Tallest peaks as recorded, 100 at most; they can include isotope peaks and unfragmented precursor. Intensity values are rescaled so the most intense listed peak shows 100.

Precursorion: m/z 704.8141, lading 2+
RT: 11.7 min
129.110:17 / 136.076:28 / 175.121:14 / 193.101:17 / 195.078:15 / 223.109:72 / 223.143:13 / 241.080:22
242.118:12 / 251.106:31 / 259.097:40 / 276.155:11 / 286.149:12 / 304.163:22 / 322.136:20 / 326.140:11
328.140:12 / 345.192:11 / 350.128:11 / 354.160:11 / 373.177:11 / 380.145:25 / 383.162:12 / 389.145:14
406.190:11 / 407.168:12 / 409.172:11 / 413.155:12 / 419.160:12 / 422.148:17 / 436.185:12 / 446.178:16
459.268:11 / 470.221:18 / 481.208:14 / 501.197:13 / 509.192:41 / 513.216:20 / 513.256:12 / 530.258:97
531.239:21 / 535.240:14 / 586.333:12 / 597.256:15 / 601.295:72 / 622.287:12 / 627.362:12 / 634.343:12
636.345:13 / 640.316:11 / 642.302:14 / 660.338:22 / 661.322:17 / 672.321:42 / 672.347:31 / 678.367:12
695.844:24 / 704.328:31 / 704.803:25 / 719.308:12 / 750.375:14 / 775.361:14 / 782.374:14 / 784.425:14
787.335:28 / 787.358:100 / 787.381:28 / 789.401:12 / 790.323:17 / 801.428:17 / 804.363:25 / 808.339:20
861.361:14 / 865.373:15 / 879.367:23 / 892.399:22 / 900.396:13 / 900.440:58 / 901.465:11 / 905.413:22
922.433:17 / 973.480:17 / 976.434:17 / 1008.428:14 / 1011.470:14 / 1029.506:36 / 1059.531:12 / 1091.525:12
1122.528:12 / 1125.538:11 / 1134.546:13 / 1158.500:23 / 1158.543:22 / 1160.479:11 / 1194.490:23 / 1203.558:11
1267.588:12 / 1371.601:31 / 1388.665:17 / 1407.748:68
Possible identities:
1) SYEEIDAAPEER: 99%
Elemental formula: C59H89N15O25
Matched intensity: 38%
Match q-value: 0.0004
Order not fixed by the main ion series: S1-Y2
Annotated peaks:
y1 175.121
y2 304.163
y4 530.258
y5 601.295
y6 672.321
y7 787.358
y8 900.440
y9 1029.506
y10 1158.543
b2 251.106
b3 380.145
b4 509.192
b7 808.339
b8 879.367
b9 976.434
y2-H2O 286.149
y9-H2O 1011.470
b7-H2O 790.323
b8-H2O 861.361
a2 223.109
internal YEEI 535.240
Imm-Y 136.076

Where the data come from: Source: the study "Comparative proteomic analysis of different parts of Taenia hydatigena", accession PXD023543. The sample derives from Taenia hydatigena. The study compares the proteomes of two parts of the larval cyst (Cysticercus tenuicollis) of the canine tapeworm Taenia hydatigena: the scolex (CS) and the cyst without the scolex (CWS). The cysts were collected from the mesentery of slaughtered sheep and profiled by label-free LC-MS/MS, with selected proteins validated by Western blotting. Digest: trypsin. Tandem mass spectra were obtained on TripleTOF 5600.